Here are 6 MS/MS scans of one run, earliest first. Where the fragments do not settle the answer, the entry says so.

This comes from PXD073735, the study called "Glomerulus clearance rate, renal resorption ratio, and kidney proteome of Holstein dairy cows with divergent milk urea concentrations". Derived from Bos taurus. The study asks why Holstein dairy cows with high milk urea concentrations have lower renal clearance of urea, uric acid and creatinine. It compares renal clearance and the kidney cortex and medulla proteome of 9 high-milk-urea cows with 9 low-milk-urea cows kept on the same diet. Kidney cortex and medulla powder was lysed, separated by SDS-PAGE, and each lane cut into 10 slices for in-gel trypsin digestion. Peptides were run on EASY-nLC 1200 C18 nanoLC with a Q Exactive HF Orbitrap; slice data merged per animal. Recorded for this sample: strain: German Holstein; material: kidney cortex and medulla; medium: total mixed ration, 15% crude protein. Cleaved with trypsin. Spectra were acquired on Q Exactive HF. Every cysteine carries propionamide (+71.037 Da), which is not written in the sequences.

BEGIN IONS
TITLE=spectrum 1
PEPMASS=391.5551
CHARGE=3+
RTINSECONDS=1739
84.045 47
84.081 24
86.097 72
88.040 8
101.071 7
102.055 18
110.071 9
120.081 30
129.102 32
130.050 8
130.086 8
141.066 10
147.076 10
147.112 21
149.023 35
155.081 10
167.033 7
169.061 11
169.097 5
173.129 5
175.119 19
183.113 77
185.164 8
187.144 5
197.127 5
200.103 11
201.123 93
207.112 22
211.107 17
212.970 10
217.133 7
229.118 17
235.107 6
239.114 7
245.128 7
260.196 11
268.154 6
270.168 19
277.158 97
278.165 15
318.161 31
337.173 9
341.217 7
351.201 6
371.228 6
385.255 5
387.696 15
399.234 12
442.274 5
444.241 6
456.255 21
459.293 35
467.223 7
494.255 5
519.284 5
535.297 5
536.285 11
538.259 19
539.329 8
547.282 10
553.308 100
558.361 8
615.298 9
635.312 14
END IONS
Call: KELDEQVALK
Certainty: toss-up
Close rivals: LKDEEVAQLK - long shot
Peak identities (first sequence): 147.112 y1 | 260.196 y2 | 558.361 y5 | 371.228 b3 | 615.298 b5 | 129.102 y1-H2O | 130.086 y1-NH3 | 84.045 immonium E-H2O | 84.081 immonium K-NH3 | 86.097 immonium L/I | 88.040 immonium D | 101.071 immonium Q | 102.055 immonium E

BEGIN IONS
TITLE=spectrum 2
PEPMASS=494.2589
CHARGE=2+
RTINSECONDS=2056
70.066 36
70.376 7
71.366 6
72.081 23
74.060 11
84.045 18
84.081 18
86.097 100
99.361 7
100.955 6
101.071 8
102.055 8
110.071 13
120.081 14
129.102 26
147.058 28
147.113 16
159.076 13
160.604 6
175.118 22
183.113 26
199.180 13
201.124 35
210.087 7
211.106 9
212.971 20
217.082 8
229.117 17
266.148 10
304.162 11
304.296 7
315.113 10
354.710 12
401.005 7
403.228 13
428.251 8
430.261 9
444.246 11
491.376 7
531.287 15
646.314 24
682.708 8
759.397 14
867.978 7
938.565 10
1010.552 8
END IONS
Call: EVLDQVER
Certainty: very likely
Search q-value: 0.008
Peak identities: 175.118 y1 | 304.162 y2 | 403.228 y3 | 531.287 y4 | 266.148 y4²⁺ | 646.314 y5 | 759.397 y6 | 229.117 b2 | 211.106 b2-H2O | 102.055 a1 | 201.124 a2 | 72.081 immonium V | 84.045 immonium E-H2O | 86.097 immonium L/I | 101.071 immonium Q

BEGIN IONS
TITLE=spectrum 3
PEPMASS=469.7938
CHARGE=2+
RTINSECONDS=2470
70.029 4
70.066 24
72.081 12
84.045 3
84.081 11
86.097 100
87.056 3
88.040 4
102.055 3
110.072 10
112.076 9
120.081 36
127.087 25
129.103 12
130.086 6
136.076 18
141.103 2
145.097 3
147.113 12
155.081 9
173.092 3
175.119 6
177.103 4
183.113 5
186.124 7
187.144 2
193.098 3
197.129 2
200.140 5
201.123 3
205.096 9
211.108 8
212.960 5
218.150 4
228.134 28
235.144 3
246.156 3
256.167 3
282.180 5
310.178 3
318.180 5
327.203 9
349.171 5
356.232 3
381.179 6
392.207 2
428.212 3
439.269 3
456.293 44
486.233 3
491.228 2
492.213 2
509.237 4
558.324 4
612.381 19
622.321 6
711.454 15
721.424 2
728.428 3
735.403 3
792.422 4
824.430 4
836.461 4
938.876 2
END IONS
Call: SLVRPPAAK
Certainty: toss-up
Peak identities: 147.113 y1 | 218.150 y2 | 201.123 b2 | 456.293 b4 | 129.103 y1-H2O | 130.086 y1-NH3 | 200.140 y2-H2O | 183.113 b2-H2O | 282.180 b3-H2O | 439.269 b4-NH3 | 70.066 immonium P | 72.081 immonium V | 84.081 immonium K-NH3 | 86.097 immonium L/I
Probably mixed in: FGLIQSM[Oxidation]K (2+), giving 205.096 b2 | 318.180 b3 | 381.179 y3 | 509.237 y4 | 622.321 y5 | 735.403 y6

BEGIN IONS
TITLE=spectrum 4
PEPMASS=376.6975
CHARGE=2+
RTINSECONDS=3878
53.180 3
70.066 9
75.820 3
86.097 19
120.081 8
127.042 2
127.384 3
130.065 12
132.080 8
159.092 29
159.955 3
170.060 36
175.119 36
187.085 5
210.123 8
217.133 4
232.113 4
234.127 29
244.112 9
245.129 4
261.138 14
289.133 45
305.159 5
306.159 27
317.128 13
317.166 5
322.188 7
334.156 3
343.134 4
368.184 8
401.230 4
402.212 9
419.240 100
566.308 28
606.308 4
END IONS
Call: no confident match

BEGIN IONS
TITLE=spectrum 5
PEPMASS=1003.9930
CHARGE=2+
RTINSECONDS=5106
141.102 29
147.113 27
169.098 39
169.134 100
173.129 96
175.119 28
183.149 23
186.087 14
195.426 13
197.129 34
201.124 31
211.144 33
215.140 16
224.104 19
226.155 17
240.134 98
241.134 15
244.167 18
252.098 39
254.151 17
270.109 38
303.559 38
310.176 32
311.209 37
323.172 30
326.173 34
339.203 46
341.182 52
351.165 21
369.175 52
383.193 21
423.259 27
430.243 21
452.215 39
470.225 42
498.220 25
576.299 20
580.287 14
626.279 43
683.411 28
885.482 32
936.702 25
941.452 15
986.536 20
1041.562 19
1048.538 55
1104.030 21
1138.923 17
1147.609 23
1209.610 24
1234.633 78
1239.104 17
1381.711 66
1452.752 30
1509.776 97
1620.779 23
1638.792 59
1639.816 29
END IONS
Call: none found

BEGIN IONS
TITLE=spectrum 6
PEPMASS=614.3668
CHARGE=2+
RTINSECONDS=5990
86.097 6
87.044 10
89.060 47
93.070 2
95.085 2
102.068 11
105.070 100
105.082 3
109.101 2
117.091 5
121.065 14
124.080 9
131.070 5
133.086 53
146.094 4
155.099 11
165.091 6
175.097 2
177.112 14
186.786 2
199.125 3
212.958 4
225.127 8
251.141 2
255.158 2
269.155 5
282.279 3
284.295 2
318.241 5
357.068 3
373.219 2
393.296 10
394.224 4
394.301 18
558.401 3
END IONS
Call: no peptide assigned